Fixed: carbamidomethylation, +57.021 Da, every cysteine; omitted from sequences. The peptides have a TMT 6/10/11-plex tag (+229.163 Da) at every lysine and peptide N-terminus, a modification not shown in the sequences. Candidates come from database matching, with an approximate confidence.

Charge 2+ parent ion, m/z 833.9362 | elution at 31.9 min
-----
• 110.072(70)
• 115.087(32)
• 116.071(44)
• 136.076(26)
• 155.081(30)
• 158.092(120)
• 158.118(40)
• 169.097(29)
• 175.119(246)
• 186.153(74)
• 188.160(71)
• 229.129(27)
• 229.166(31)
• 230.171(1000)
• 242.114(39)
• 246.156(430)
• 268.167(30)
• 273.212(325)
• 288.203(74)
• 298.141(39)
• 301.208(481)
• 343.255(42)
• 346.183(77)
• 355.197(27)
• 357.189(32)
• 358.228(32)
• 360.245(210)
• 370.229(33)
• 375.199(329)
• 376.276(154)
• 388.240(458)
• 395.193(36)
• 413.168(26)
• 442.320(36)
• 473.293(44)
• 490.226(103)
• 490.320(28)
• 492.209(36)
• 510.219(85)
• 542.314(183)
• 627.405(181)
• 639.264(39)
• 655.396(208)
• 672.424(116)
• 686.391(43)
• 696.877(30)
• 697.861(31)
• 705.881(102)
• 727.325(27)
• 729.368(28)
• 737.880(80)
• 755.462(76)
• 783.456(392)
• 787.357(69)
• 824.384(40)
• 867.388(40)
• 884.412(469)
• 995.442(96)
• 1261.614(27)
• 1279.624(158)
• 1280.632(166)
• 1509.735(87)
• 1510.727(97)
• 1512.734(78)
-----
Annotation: 175.119 (y1 +R) | 246.156 (y2 +A) | 375.199 (y3 +E) | 490.226 (y4 +D) | 787.357 (y7 +PAE) | 884.412 (y8 +P) | 1279.624 (y12) | 301.208 (b1 +A) | 388.240 (b2 +S) | 542.314 (b4 +PG) | 655.396 (b5 +L) | 783.456 (b6 +Q) | 158.092 (y1-NH3) | 229.129 (y2-NH3) | 357.189 (y3-H2O) | 867.388 (y8-NH3) | 995.442 (y9-NH3) | 1261.614 (y12-H2O) | 370.229 (b2-H2O) | 273.212 (a1) | 360.245 (a2) | 627.405 (a5) | 755.462 (a6) | 155.081 (PG internal) | 169.097 (PA internal) | 242.114 (SPG internal) | 268.167 (PGL internal) | 298.141 (PAE internal) | 355.197 (SPGL internal) | 395.193 (PPAE internal) | 413.168 (PAED internal) | 510.219 (PPAED internal) | 639.264 (PPAEDE internal) | 230.171 (tag ion) | 1280.632 (y12 iso1)
Interpretation: ASPGLQPPAEDEAR (very high, 99%)
Formula: C68[13C]4H116N19[15N]O25
Matched intensity: 79%
Source protein: Ryanodine receptor 1 (Ryr1, E9PZQ0)
Measured neutral mass: 1665.858 Da
Specificity: one end was not made by the enzyme
Residues whose order the peaks leave open: P3-G4, P8-E10

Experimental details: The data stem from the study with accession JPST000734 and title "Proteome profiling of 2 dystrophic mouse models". Organism(s): Mus musculus. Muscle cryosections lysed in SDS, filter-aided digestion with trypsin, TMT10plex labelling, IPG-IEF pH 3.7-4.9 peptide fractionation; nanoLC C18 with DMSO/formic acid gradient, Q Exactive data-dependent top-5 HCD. Conditions of this sample: strain: C57BL/6 background; material: tibialis anterior muscle; health: mixed: healthy and Duchenne muscular dystrophy models; time: 16 weeks of age; multiplexed genotypes: wild type, mdx, mdx52 (3 mice each); fraction: IEF fraction 28. Enzyme used for proteolysis: trypsin. Precursors were fragmented using HCD; instrument: Q Exactive.